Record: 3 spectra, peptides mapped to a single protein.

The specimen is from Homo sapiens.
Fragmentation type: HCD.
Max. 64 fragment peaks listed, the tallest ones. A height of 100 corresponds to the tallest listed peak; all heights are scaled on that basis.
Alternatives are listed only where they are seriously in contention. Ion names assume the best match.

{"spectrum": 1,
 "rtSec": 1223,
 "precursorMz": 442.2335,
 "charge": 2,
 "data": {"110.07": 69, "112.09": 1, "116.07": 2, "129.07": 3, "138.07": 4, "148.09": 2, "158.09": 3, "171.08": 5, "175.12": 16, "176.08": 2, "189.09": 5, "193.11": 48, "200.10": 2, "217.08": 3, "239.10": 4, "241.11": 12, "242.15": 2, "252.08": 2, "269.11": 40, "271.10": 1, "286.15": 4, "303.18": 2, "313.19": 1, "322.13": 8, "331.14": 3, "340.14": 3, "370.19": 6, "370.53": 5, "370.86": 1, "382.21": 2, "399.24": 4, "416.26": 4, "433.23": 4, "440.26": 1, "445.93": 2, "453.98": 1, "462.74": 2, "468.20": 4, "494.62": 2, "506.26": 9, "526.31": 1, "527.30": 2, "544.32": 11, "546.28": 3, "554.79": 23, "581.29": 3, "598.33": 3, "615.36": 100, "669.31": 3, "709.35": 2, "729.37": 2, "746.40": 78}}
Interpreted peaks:
y1 175.12
y2 303.18
y3 416.26
y4 544.32
y5 615.36
y6 746.40
b2 269.11
b3 340.14
b4 468.20
b5 581.29
b6 709.35
y1-NH3 158.09
y2-NH3 286.15
y3-NH3 399.24
y4-H2O 526.31
y4-NH3 527.30
y5-NH3 598.33
y6-NH3 729.37
b3-H2O 322.13
a2 241.11
parent-H2O++ 433.23
internal AQ 200.10
internal QL 242.15
internal AQL 313.19
internal MAQ 331.14
imm(H) 110.07
imm(R-NH3) 112.09
Best match: HMAQLQR [firm]

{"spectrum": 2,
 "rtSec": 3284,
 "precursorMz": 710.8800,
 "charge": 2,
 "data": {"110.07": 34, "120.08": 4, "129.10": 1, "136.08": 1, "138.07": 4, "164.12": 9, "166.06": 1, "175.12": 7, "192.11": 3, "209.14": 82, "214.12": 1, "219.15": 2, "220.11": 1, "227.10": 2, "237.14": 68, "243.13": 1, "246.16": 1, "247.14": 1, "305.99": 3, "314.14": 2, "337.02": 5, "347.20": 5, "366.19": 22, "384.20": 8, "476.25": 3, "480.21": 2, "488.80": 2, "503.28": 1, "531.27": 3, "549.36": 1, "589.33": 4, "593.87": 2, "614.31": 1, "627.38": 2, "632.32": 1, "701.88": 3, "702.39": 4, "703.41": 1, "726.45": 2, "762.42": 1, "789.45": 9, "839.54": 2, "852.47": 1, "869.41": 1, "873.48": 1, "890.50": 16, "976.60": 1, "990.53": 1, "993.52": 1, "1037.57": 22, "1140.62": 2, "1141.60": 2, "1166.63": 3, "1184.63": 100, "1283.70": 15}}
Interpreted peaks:
y1 175.12
y2 246.16
y3 347.20
y4 476.25
y5 589.33
y7 789.45
y8 890.50
y9 1037.57
y10 1184.63
y11 1283.70
b2 237.14
b3 384.20
b4 531.27
b5 632.32
y10-H2O 1166.63
b3-H2O 366.19
b5-H2O 614.31
a2 209.14
a4 503.28
parent-H2O++ 701.88
internal VF-CO 219.15
internal LE 243.13
internal VF 247.14
imm(H) 110.07
imm(F) 120.08
Best match: HVFFTSLLETAR [good]

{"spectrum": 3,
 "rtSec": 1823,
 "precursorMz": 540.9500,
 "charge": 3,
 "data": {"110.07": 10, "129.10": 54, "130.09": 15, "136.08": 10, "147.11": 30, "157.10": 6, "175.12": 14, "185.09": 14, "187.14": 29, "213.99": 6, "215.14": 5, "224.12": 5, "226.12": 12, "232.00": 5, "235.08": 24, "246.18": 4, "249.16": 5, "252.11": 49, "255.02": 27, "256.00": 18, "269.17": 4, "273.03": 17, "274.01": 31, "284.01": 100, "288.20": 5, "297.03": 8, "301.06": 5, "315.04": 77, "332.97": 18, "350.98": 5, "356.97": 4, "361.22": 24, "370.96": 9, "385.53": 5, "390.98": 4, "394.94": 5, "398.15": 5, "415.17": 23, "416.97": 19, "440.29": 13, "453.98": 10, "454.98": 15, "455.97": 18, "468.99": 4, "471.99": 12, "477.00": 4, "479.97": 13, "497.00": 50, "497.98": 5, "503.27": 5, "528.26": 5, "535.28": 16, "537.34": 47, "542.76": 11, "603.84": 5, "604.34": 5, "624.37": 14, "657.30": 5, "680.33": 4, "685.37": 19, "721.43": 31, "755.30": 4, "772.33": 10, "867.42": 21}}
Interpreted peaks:
y1 147.11
y2 246.18
y4 440.29
y5 537.34
y5++ 269.17
y6 624.37
y7 721.43
y7++ 361.22
y11++ 603.84
y12++ 685.37
b2 252.11
b3 415.17
b4 528.26
b5 657.30
b6 772.33
b9++ 542.76
y1-H2O 129.10
y1-NH3 130.09
b2-NH3 235.08
b3-NH3 398.15
b6-NH3 755.30
a2 224.12
parent-NH3+++ 535.28
imm(H) 110.07
imm(Y) 136.08
y11++ isotope 604.34
Best match: NHYLEDKPSPPPVK [good]

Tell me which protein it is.
Exocyst complex component 8 (EXOC8, Q8IYI6).

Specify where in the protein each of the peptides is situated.
HMAQLQR (196-202), NHYLEDKPSPPPVK (364-377), HVFFTSLLETAR (461-472).

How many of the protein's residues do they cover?
They account for 33 of the protein's 725 residues (5%).